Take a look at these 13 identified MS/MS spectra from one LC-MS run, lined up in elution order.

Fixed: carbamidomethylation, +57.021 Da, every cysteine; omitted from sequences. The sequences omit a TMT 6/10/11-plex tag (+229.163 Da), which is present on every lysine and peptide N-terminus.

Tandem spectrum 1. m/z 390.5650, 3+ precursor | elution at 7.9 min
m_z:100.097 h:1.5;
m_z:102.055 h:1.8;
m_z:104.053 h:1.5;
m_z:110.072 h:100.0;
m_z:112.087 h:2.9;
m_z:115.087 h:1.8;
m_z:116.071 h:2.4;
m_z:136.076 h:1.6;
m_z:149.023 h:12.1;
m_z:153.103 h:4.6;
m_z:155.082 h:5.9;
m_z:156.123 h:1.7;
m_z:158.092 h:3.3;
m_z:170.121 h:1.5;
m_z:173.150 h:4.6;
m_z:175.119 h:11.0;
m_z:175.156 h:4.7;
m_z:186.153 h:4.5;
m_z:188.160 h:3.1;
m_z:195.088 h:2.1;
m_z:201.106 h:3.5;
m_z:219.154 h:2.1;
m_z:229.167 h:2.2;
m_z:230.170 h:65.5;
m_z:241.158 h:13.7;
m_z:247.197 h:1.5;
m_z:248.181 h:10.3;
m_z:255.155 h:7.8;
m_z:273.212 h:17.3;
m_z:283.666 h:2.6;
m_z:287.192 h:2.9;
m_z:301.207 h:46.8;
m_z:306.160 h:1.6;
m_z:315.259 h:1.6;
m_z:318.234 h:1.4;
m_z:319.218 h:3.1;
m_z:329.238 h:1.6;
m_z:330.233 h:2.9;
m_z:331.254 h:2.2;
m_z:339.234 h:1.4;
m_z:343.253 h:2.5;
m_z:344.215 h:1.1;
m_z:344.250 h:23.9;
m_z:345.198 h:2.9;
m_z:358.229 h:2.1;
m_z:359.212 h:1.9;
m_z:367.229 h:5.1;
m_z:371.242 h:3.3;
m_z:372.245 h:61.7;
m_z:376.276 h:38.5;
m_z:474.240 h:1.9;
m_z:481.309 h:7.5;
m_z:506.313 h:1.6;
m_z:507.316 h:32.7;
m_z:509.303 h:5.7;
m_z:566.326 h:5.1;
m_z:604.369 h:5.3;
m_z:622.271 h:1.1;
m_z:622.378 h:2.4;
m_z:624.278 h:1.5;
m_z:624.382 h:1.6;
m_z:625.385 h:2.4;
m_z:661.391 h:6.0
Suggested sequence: AAHGPMK
Match confidence: 0.99
Protein's organism: Danio rerio; Observed mass: 1168.673 Da; Order not fixed by the main ion series: none
Annotated peaks: 110.072 is imm H, 230.170 is cleaved tag, 372.245 is b2, 301.207 is b1, 376.276 is y1, 507.316 is y2, 344.250 is a2, 273.212 is a1, 255.155 is b3^2, 481.309 is a3, 661.391 is y4, 155.082 is GP internal, 509.303 is b3, 604.369 is y3, 566.326 is b4, 283.666 is b4^2, 195.088 is HG internal, 104.053 is imm M

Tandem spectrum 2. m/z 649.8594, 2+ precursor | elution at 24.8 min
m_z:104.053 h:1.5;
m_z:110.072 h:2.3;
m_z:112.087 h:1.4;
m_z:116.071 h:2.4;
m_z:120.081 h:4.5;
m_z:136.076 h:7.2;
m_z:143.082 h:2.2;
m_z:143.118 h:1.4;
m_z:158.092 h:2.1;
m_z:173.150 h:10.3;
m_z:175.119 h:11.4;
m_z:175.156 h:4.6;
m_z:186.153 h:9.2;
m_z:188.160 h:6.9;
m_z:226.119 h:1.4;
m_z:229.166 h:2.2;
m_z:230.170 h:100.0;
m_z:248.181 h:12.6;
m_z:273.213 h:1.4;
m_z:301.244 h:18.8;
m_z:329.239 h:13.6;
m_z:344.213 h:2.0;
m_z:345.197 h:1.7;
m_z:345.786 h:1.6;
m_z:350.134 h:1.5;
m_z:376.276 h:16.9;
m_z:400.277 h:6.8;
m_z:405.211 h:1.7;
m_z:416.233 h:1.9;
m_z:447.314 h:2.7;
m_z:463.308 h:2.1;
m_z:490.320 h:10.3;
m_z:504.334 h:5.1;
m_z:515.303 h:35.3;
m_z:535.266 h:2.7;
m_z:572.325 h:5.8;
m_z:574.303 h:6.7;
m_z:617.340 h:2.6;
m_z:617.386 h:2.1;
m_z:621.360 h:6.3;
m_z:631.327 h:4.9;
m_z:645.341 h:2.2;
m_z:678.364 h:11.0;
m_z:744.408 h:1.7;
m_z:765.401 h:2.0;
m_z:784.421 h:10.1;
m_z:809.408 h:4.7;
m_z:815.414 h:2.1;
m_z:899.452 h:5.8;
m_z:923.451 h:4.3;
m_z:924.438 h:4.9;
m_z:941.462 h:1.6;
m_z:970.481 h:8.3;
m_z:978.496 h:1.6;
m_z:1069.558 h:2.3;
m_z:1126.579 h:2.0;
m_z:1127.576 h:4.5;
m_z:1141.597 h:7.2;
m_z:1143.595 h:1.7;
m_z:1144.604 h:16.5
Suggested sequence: VADYMNK
Match confidence: 0.99
Protein's organism: Danio rerio; Observed mass: 1297.704 Da; Order not fixed by the main ion series: none
Annotated peaks: 230.170 is cleaved tag, 515.303 is b3, 301.244 is a1, 376.276 is y1, 329.239 is b1, 678.364 is b4, 490.320 is y2, 784.421 is y4, 970.481 is y6, 136.076 is imm Y, 400.277 is b2, 621.360 is y3, 899.452 is y5, 809.408 is b5, 923.451 is b6, 350.134 is ADY internal, 104.053 is imm M

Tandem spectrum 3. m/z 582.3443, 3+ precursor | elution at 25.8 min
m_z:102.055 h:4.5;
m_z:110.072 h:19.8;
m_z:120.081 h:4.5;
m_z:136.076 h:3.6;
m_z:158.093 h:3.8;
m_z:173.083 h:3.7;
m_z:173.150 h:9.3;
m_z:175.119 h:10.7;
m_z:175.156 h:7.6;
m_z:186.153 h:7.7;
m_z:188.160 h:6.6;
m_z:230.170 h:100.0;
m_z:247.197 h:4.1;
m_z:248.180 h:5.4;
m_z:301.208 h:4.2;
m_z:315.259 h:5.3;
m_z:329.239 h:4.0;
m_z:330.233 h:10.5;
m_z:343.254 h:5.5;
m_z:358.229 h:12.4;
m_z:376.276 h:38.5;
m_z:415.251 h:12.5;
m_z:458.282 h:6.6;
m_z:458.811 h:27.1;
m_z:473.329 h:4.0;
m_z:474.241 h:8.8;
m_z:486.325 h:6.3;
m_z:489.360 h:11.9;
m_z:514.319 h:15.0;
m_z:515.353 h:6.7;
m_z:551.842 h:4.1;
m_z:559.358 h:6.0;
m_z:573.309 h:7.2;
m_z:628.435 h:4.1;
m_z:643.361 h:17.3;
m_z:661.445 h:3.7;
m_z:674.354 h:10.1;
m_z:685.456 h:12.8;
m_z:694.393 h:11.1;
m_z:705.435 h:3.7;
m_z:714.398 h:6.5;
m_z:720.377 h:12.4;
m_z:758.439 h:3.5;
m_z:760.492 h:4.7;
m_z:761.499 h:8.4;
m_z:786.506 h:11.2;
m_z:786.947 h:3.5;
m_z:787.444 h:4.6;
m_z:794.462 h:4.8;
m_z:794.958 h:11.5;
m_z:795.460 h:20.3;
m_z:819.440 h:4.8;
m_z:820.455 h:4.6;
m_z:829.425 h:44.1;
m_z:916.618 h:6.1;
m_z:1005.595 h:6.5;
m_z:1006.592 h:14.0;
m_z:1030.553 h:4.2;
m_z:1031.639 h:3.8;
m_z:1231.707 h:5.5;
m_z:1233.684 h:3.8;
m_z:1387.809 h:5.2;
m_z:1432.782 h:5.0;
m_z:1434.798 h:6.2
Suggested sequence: QGVEADITGLRK
Match confidence: 0.99
Observed mass: 1744.011 Da; Order not fixed by the main ion series: I7-R11
Annotated peaks: 230.170 is cleaved tag, 829.425 is b6, 376.276 is y1, 458.811 is y6^2, 643.361 is b4, 514.319 is b3, 685.456 is y4-NH3, 415.251 is b2, 358.229 is b1, 786.506 is y5-NH3, 330.233 is a1, 515.353 is y2-NH3, 714.398 is b5, 486.325 is a3, 916.618 is y6, 1387.809 is y11, 102.055 is imm E, 628.435 is y3-NH3, 551.842 is y8^2, 1031.639 is y7

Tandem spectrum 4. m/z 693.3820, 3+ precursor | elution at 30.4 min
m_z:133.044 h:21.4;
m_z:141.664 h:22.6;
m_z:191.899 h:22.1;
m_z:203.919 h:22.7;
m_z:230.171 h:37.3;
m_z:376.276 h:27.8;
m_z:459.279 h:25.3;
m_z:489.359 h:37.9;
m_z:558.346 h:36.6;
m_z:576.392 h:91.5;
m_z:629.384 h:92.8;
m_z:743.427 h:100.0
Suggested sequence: AASVANVGSQCDLSLK
Match confidence: 0.90
Protein's organism: Danio rerio; Observed mass: 2077.124 Da; Order not fixed by the main ion series: A1-S3, V7-L13
Annotated peaks: 743.427 is b6, 629.384 is b5, 576.392 is y3, 489.359 is y2, 230.171 is cleaved tag, 558.346 is b4, 376.276 is y1, 459.279 is b3, 133.044 is imm C(cam)

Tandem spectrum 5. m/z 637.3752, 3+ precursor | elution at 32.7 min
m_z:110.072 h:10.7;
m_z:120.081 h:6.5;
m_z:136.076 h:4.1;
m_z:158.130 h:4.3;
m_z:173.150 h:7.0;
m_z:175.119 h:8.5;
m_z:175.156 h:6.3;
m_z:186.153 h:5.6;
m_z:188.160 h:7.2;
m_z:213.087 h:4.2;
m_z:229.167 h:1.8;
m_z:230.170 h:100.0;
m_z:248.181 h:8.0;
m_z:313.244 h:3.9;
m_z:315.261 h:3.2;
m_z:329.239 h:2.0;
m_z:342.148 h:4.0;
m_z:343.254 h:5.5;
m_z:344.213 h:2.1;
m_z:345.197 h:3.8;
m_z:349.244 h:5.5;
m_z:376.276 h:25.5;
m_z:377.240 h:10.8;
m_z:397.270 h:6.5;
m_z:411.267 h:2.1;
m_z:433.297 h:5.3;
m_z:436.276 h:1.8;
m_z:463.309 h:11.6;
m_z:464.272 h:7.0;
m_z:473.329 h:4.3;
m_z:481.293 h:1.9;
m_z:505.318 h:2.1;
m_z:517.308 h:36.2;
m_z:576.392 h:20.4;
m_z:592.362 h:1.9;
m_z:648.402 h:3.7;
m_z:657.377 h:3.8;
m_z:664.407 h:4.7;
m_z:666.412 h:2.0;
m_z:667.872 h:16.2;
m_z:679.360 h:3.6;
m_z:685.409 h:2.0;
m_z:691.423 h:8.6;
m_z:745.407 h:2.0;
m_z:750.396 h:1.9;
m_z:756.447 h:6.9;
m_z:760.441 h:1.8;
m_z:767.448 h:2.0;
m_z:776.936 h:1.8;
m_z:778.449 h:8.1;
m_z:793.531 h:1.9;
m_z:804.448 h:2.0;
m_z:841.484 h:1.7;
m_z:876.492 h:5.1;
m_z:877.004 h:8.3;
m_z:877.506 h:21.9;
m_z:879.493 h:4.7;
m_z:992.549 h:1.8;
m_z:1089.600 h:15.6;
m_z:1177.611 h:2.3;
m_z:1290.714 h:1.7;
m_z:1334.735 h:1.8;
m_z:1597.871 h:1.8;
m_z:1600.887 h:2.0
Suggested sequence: FSKPDVSDLSK
Match confidence: 0.99
Protein's organism: Danio rerio; Observed mass: 1909.104 Da; Order not fixed by the main ion series: none
Annotated peaks: 230.170 is cleaved tag, 517.308 is b5^2, 376.276 is y1, 576.392 is y3, 667.872 is b8^2, 1089.600 is y8, 463.309 is y2, 377.240 is b1, 691.423 is y4, 778.449 is y5, 464.272 is b2, 120.081 is imm F, 349.244 is a1, 213.087 is PD internal, 657.377 is SKPD internal, 411.267 is b3^2, 767.448 is y10^2, 793.531 is a3, 992.549 is y7, 1334.735 is b8, 436.276 is a2, 760.441 is y5-H2O

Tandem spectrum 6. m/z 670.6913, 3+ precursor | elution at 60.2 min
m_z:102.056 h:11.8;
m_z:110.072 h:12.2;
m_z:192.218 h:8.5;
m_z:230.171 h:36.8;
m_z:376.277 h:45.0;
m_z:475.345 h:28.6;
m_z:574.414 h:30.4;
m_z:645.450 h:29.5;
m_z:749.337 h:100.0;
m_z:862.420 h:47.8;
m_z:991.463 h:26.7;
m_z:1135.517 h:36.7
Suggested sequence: EMSGDLESGMVAVVK
Match confidence: 0.99
Protein's organism: Danio rerio; Observed mass: 2009.052 Da; Order not fixed by the main ion series: E1-D5, S8-G9, M10-V11
Annotated peaks: 749.337 is b5, 862.420 is b6, 376.277 is y1, 230.171 is cleaved tag, 1135.517 is b9, 574.414 is y3, 645.450 is y4, 475.345 is y2, 991.463 is b7, 102.056 is imm E

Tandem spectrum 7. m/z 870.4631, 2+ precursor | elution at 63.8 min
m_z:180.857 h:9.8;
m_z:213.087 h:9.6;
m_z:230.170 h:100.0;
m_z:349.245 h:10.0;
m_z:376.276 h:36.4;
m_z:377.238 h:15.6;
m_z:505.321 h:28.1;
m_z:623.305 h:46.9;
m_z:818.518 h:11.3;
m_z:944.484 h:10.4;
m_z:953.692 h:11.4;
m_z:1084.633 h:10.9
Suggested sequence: FMDSPDSLIEK
Match confidence: 0.99
Protein's organism: Danio rerio; Observed mass: 1738.912 Da; Order not fixed by the main ion series: M2-D3, S4-D6, S7-I9
Annotated peaks: 230.170 is cleaved tag, 623.305 is b3, 376.276 is y1, 505.321 is y2, 377.238 is b1, 818.518 is y5, 349.245 is a1, 213.087 is PD internal

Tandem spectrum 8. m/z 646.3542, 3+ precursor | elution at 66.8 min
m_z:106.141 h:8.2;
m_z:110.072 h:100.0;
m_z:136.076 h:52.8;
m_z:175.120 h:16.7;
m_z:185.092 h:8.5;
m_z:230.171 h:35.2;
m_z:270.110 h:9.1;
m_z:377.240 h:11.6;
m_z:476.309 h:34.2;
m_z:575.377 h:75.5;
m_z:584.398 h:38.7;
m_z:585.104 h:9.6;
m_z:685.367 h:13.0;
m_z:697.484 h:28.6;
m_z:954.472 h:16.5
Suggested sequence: FVVHGLTPGDTYVFR
Match confidence: 0.90
Protein's organism: Danio rerio; Observed mass: 1936.041 Da; Order not fixed by the main ion series: H4-T7, P8-D10, T11-F14
Annotated peaks: 110.072 is imm H, 575.377 is b3, 136.076 is imm Y, 230.171 is cleaved tag, 476.309 is b2, 175.120 is y1, 954.472 is y8, 685.367 is y5, 377.240 is b1, 270.110 is PGD internal

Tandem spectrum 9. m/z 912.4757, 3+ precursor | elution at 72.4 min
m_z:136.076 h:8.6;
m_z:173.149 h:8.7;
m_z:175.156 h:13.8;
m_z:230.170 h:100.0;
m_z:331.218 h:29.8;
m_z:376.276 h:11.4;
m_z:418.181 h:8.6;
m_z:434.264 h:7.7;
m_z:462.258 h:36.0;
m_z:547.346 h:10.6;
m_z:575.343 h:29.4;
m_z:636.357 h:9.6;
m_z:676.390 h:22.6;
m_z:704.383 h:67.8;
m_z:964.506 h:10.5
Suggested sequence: TMLEPYVQEYKDQM(+15.99)EK
Match confidence: 0.90
Protein's organism: Danio rerio; Observed mass: 2734.405 Da; Order not fixed by the main ion series: P5-Y6, V7-E15
Annotated peaks: 230.170 is cleaved tag, 704.383 is b4, 462.258 is b2, 331.218 is b1, 575.343 is b3, 676.390 is a4, 376.276 is y1, 547.346 is a3, 964.506 is b6, 636.357 is YKD internal, 136.076 is imm Y, 434.264 is a2

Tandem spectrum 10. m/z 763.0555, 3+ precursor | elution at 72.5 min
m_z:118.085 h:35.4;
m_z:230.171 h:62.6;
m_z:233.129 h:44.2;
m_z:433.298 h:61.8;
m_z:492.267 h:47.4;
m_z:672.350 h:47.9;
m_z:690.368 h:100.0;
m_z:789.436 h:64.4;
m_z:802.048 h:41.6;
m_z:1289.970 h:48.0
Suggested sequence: DFPTVPYSNLDFNDGK
Match confidence: 0.90
Protein's organism: Danio rerio; Observed mass: 2286.145 Da; Order not fixed by the main ion series: D1-F2, P3-T4, P6-D14, G15-K16
Annotated peaks: 690.368 is b4, 789.436 is b5, 230.171 is cleaved tag, 433.298 is y2, 672.350 is b4-H2O, 492.267 is b2

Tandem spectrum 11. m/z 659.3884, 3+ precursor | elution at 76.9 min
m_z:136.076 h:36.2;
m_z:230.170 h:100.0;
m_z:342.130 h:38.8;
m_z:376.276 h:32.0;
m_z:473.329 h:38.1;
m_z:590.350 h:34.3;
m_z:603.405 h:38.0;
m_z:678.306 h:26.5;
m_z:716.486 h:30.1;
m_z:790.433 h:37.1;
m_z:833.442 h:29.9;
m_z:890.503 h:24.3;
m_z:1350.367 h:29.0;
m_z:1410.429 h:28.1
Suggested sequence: VNFENNTVILGGLK
Match confidence: 0.90
Protein's organism: Danio rerio; Observed mass: 1975.143 Da; Order not fixed by the main ion series: V1-F3, E4-N5, N6-I9, G11-L13
Annotated peaks: 230.170 is cleaved tag, 603.405 is y4, 590.350 is b3, 376.276 is y1, 716.486 is y5, 833.442 is b5

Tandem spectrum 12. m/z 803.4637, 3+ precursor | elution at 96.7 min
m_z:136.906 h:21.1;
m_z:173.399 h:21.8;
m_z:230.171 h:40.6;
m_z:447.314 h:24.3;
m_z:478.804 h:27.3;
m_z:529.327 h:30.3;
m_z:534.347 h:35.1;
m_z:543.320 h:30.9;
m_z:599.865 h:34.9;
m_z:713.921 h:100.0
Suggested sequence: SGKPQELLDMFGISAK
Match confidence: 0.90
Protein's organism: Danio rerio; Observed mass: 2407.369 Da; Order not fixed by the main ion series: S1-Q5, L8-D9, M10-I13, A15-K16
Annotated peaks: 713.921 is b9^2, 230.171 is cleaved tag, 534.347 is y3, 599.865 is b7^2, 543.320 is b6^2, 478.804 is b5^2, 447.314 is y2

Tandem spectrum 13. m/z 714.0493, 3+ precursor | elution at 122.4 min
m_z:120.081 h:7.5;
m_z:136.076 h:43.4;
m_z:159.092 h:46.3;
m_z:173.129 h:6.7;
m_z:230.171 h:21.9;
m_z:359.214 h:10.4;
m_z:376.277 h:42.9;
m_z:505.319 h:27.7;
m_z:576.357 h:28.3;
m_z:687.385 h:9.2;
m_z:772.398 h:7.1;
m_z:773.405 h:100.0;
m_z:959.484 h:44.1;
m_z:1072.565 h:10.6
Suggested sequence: ELWDWLYSLEAEK
Match confidence: 0.99
Protein's organism: Danio rerio; Observed mass: 2139.126 Da; Order not fixed by the main ion series: L2-D4, Y7-E10
Annotated peaks: 773.405 is b4, 159.092 is imm W, 959.484 is b5, 136.076 is imm Y, 376.277 is y1, 576.357 is y3, 505.319 is y2, 230.171 is cleaved tag, 1072.565 is b6, 359.214 is b1, 687.385 is y4-H2O

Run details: Taxonomy: Danio rerio. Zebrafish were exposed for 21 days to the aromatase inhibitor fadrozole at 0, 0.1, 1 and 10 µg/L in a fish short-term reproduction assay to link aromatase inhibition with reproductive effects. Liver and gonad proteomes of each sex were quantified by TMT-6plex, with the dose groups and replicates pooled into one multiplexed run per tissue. Experimental condition: material: testis; time: 21 days exposure. Digest: trypsin. These spectra were measured on Q Exactive.